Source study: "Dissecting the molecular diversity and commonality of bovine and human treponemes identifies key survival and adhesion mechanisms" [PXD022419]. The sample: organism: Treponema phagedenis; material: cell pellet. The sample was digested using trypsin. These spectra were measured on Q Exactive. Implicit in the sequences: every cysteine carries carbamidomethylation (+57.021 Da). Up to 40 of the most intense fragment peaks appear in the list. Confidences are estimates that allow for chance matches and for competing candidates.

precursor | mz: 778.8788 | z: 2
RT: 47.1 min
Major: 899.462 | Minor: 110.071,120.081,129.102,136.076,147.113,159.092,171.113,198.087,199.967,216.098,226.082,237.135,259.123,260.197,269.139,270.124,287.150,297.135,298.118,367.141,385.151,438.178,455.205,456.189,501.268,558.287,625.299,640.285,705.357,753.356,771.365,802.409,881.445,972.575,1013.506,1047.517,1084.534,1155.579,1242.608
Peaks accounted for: 120.08 -> imm F | 129.10 -> y1-H2O | 147.11 -> y1 | 159.09 -> imm W | 287.15 -> a2 | 297.14 -> b2-H2O | 298.12 -> b2-NH3 | 385.15 -> b3-NH3 | 455.21 -> b4-H2O | 456.19 -> b4-NH3 | 501.27 -> y4 | 558.29 -> y5 | 625.30 -> int(PPFGPE) | 640.29 -> b6-H2O | 705.36 -> y6 | 802.41 -> y7 | 881.45 -> y8-H2O | 899.46 -> y8 | 1013.51 -> y9 | 1084.53 -> y10 | 1155.58 -> y11 | 1242.61 -> y12
Match: QWSAANPPFGPEQK
Chance of being right: 99%
PTMs: none
Mass error: +0.7 ppm
Intensity explained: 70%
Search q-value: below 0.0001
Measured neutral mass: 1555.743 Da
Stretches of unproven order: Q1-W2, P11-Q13